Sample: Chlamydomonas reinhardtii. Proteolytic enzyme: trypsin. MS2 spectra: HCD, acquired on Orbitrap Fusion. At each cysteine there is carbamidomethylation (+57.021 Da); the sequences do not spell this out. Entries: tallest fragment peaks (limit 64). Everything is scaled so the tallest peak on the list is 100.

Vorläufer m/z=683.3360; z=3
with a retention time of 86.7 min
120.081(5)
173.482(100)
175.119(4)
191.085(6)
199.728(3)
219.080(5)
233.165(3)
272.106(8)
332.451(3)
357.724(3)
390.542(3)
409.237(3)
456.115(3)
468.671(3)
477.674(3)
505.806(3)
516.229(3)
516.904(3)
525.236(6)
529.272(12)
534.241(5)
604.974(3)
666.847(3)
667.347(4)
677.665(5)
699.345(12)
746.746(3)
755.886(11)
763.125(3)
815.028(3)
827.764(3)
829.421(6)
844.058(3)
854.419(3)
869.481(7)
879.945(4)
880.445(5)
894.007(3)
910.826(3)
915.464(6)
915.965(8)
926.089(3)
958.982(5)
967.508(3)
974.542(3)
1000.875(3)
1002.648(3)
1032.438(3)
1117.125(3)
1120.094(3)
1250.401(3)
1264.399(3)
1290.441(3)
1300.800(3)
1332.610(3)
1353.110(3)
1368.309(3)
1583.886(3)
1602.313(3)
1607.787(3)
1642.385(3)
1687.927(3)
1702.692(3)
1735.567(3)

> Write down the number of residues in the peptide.
Number of residues: 18.

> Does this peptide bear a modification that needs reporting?
Yes, modified as follows: oxidation on M15.

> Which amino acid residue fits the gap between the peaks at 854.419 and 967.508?
Taking the difference yields 113.089, in agreement with leucine or isoleucine (L/I), residue mass 113.084.

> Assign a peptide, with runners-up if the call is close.
MSATFIGNSTAIQEM(+15.99)FKR - 99%

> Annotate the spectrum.
* 120.081 = imm. F
* 175.119 = y1
* 191.085 = a2
* 219.080 = b2
* 272.106 = b3-H2O
* 667.347 = y12-CH4SO++
* 677.665 = parent-NH3+++
* 699.345 = y12++
* 755.886 = y13++
* 829.421 = y14++
* 854.419 = y6
* 879.945 = y15++
* 880.445 = y15++ 13C
* 915.464 = y16++
* 915.965 = y16++ 13C
* 958.982 = y17++
* 967.508 = y7
* 974.542 = y8-CH4SO

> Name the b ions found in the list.
b2.

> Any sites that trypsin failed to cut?
After K17; 1 in total.